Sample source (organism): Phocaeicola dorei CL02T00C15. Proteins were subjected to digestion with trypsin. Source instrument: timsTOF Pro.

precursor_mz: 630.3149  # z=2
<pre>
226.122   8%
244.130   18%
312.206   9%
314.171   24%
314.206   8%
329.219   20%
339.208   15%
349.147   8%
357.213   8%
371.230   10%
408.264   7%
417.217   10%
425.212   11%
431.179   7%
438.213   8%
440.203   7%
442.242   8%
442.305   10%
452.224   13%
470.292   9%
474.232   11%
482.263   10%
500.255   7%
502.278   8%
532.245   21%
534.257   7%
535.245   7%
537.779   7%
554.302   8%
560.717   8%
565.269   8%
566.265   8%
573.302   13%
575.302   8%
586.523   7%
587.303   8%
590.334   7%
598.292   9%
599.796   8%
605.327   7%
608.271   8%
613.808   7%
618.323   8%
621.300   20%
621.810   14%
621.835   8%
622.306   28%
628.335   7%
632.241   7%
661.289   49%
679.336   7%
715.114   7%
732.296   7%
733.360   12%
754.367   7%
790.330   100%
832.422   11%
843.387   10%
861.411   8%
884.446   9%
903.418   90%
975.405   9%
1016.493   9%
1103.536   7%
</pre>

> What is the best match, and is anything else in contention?
VGSILEEDNQR, 99%

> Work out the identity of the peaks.
417.22 y3+; 532.25 y4+; 661.29 y5+; 790.33 y6+; 903.42 y7+; 1016.49 y8+; 1103.54 y9+; 244.13 b3+; 357.21 b4+; 470.29 b5+; 226.12 b3-H2O+; 339.21 b4-H2O+; 329.22 a4+; 442.31 a5+; 621.30 precursor-H2O++; 621.81 precursor-NH3++; 314.21 int(SIL); 371.23 int(GSIL)

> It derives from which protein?
Insulinase family protein (KSU80_15970, A0AB35CA34), residues 67 to 77; it is shared, with other genes numbering 6.

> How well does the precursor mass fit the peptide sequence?
By calculation the m/z is 630.3149, which means an error of -0.1 ppm.